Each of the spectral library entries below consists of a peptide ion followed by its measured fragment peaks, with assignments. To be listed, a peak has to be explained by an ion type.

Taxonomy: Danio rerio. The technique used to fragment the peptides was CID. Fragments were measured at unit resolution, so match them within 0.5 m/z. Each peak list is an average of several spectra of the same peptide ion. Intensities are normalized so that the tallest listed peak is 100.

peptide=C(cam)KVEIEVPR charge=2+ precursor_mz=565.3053
• 272.2 → 63.6 "y2+"
• 289.2 → 20.6 "b2+"
• 371.2 → 65.4 "y3+"
• 372.2 → 15.0 "y3+ M+1"
• 388.2 → 50.6 "b3+"
• 389.2 → 13.3 "b3+ M+1"
• 485.4 → 13.6 "y8++"
• 500.4 → 33.3 "y4+"
• 556.4 → 89.3 "precursor-H2O++"
• 612.4 → 17.5 "b5-H2O+"
• 613.4 → 64.3 "y5+"
• 614.4 → 22.1 "y5+ M+1"
• 630.4 → 7.3 "b5+"
• 742.6 → 88.2 "y6+"
• 743.4 → 32.3 "y6+ M+1"
• 759.4 → 18.9 "b6+"
• 841.6 → 100.0 "y7+"
• 842.6 → 48.0 "y7+ M+1"
• 858.4 → 12.3 "b7+"
• 859.4 → 7.2 "b7+ M+1"
Estimated probability: 99%

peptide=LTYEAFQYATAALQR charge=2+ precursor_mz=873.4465
• 303.2 → 28.0 "y2+"
• 416.2 → 36.7 "y3+"
• 487.4 → 100.0 "y4+"
• 488.4 → 41.4 "y4+ M+1"
• 558.4 → 27.6 "y5+"
• 659.4 → 73.1 "y6+"
• 730.4 → 36.4 "y7+"
• 731.4 → 18.4 "y7+ M+1"
• 836.4 → 21.1 "b7-NH3+"
• 864.2 → 50.6 "precursor-H2O++"
• 893.6 → 37.4 "y8+"
• 1016.4 → 20.6 "b8+"
• 1017.6 → 14.1 "b8+ M+1"
• 1021.6 → 26.5 "y9+"
• 1022.6 → 17.1 "y9+ M+1"
• 1069.6 → 30.0 "b9-H2O+"
• 1070.6 → 13.7 "b9-H2O+ M+1"
• 1241.6 → 38.7 "b11-H2O+"
• 1242.6 → 33.1 "b11-H2O+ M+1"
• 1259.6 → 32.3 "b11+"
• 1330.8 → 24.4 "b12+"
• 1331.8 → 17.1 "b12+ M+1"
• 1571.8 → 26.1 "b14+"
Estimated probability: 99%

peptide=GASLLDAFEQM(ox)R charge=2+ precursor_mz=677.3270
• 322.2 → 29.5 "y2+"
• 432.2 → 15.1 "y3-H2O+"
• 450.2 → 54.8 "y3+"
• 557.4 → 15.6 "b6+"
• 579.2 → 67.1 "y4+"
• 610.4 → 21.7 "b7-H2O+"
• 628.4 → 38.2 "b7+"
• 629.4 → 13.2 "b7+ M+1"
• 668.4 → 57.5 "precursor-H2O++"
• 726.4 → 77.2 "y5+"
• 727.4 → 26.6 "y5+ M+1"
• 757.4 → 32.9 "b8-H2O+"
• 758.4 → 18.8 "b8-H2O+ M+1"
• 775.4 → 29.9 "b8+"
• 776.6 → 11.0 "b8+ M+1"
• 797.4 → 45.3 "y6+"
• 798.4 → 26.7 "y6+ M+1"
• 912.4 → 100.0 "y7+"
• 913.4 → 47.6 "y7+ M+1"
• 1025.6 → 26.4 "y8+"
• 1026.6 → 18.2 "y8+ M+1"
Estimated probability: 99%

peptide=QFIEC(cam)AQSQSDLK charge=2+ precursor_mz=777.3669
• 260.0 → 10.6 "y2+"
• 372.2 → 4.1 "b3-NH3+"
• 462.2 → 16.7 "y4+"
• 463.4 → 2.6 "y4+ M+1"
• 501.2 → 5.5 "b4-NH3+"
• 590.4 → 3.9 "y5+"
• 661.2 → 3.4 "b5-NH3+"
• 677.4 → 40.9 "y6+"
• 732.4 → 4.7 "b6-NH3+"
• 768.4 → 100.0 "precursor-H2O++"
• 787.4 → 4.6 "y7-H2O+"
• 788.4 → 7.8 "y7-NH3+"
• 789.4 → 4.8 "y7-NH3+ M+1"
• 805.4 → 5.8 "y7+"
• 876.6 → 11.2 "y8+"
• 947.4 → 4.4 "b8-NH3+"
• 964.4 → 3.1 "b8+"
• 1019.4 → 1.8 "y9-NH3+"
• 1036.6 → 16.9 "y9+"
• 1037.4 → 8.1 "y9+ M+1"
• 1165.6 → 6.2 "y10+"
• 1276.6 → 3.6 "b11-H2O+"
• 1278.6 → 7.7 "y11+"
• 1279.6 → 5.2 "y11+ M+1"
• 1294.6 → 1.8 "b11+"
Estimated probability: 99%

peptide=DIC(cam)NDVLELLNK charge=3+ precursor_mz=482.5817
• 229.0 → 10.1 "b2+"
• 261.0 → 18.9 "y2+"
• 356.2 → 12.3 "y3-H2O+ or y6-H2O++"
• 359.2 → 79.7 "b6++"
• 365.2 → 87.8 "y6++"
• 374.2 → 57.1 "y3+"
• 375.4 → 14.3 "y3+ M+1"
• 415.8 → 52.7 "b7++"
• 476.6 → 93.1 "precursor-H2O+++"
• 487.4 → 38.4 "y4+"
• 488.4 → 15.0 "y4+ M+1"
• 536.8 → 51.0 "b9++"
• 593.4 → 35.4 "b10++"
• 598.4 → 7.9 "y5-H2O+"
• 609.4 → 30.8 "y10++"
• 616.4 → 84.3 "y5+"
• 617.4 → 34.4 "y5+ M+1"
• 618.2 → 73.6 "b5+"
• 619.2 → 24.8 "b5+ M+1"
• 717.4 → 91.3 "b6+"
• 729.4 → 100.0 "y6+"
• 730.4 → 44.3 "y6+ M+1"
• 830.4 → 15.0 "b7+"
• 831.4 → 8.9 "b7+ M+1"
• 959.4 → 19.8 "b8+"
• 960.4 → 13.1 "b8+ M+1"
• 1072.6 → 11.6 "b9+"
• 1073.4 → 8.0 "b9+ M+1"
Estimated probability: 99%

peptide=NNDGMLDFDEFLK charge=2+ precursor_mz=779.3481
• 326.2 → 9.5 "b3-H2O+"
• 407.2 → 11.5 "y3+"
• 515.2 → 10.8 "b5-NH3+"
• 518.4 → 10.2 "y4-H2O+"
• 532.2 → 12.6 "b5+"
• 536.4 → 21.4 "y4+"
• 537.4 → 7.5 "y4+ M+1"
• 645.4 → 12.5 "b6+"
• 651.4 → 31.8 "y5+"
• 652.4 → 12.4 "y5+ M+1"
• 742.4 → 9.7 "b7-H2O+"
• 743.4 → 11.2 "b7-NH3+"
• 760.4 → 21.5 "b7+"
• 770.4 → 39.9 "precursor-H2O++"
• 798.6 → 44.0 "y6+"
• 799.6 → 15.6 "y6+ M+1"
• 913.4 → 100.0 "y7+"
• 914.6 → 57.9 "y7+ M+1"
• 1026.6 → 83.6 "y8+"
• 1151.6 → 7.1 "b10+"
• 1157.6 → 12.5 "y9+"
• 1158.6 → 11.4 "y9+ M+1"
• 1214.8 → 29.1 "y10+"
• 1329.8 → 28.5 "y11+"
• 1330.8 → 22.9 "y11+ M+1"
Estimated probability: 99%